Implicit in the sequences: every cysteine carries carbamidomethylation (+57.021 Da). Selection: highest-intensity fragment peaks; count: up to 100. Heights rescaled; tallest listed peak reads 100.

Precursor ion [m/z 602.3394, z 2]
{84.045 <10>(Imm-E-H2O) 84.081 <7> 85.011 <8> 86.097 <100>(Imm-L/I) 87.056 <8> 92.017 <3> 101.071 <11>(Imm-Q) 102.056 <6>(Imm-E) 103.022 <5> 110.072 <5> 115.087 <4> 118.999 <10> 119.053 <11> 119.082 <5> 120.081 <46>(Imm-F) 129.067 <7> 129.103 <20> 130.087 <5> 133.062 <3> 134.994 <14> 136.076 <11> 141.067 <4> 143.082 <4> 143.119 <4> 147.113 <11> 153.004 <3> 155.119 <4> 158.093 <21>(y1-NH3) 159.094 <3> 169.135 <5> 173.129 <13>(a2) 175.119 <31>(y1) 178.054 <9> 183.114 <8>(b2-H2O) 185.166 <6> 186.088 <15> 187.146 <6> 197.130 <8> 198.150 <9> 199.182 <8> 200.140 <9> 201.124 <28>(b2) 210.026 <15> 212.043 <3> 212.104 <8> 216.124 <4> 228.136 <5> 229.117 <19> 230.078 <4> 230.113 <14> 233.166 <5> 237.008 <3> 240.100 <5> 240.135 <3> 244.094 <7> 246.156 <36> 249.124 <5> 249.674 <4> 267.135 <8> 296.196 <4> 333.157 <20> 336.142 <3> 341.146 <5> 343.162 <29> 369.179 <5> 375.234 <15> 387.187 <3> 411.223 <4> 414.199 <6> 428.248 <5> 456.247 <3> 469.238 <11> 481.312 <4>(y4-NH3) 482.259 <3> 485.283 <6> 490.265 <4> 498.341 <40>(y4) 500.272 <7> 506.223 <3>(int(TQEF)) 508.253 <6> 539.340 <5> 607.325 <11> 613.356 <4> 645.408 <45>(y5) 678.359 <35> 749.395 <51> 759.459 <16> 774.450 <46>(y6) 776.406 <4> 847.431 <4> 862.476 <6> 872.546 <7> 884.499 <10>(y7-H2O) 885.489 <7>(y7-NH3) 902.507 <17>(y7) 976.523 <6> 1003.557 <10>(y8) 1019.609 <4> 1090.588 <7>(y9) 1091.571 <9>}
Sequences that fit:
#1 LSTQEFPLLR 99%
Modifications: none
Share of listed intensity explained: 40%
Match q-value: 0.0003
Source protein: PAN2-PAN3 deadenylation complex catalytic subunit PAN2 (PAN2, P53010)

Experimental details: Species listed for the study: Chlamydomonas reinhardtii and Saccharomyces cerevisiae. Sample details: material: cell lysate; medium: full medium with 2% glucose; extract: GFP-Trap co-immunoprecipitation, on-bead tryptic digest. Digested with trypsin. These spectra were measured on Q Exactive HF. Peaks come from MaxQuant's processed lists, in which most multiply charged fragments are given as 1+.